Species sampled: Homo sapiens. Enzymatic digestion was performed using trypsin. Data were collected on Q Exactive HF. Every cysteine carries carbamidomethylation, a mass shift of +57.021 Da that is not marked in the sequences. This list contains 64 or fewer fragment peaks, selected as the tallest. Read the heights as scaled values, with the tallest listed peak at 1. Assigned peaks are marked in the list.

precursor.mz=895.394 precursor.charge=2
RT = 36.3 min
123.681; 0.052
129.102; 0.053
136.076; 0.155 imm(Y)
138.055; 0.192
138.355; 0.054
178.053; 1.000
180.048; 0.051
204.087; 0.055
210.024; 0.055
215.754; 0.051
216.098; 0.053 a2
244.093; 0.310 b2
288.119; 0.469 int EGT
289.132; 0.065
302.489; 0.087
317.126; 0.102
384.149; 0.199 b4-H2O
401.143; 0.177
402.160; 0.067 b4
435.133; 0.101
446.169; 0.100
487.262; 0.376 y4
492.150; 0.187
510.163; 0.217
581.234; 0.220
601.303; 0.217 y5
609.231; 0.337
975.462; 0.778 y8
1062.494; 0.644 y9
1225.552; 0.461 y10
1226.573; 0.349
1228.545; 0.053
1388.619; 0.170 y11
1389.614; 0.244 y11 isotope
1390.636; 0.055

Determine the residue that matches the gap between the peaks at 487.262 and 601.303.
They sit 114.041 apart, and that matches asparagine (N) (residue mass 114.043).

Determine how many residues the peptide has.
15 residues in total.

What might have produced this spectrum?
NEGTYYSPNYNPQSR (99%)

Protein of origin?
Ceruloplasmin (CP, P00450), residues 486 to 500.

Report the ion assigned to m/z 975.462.
It is y8 at m/z 975.462: the last 8 residues (PNYNPQSR), charge 1+.

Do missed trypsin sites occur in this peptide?
No.

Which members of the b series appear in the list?
b2 and b4.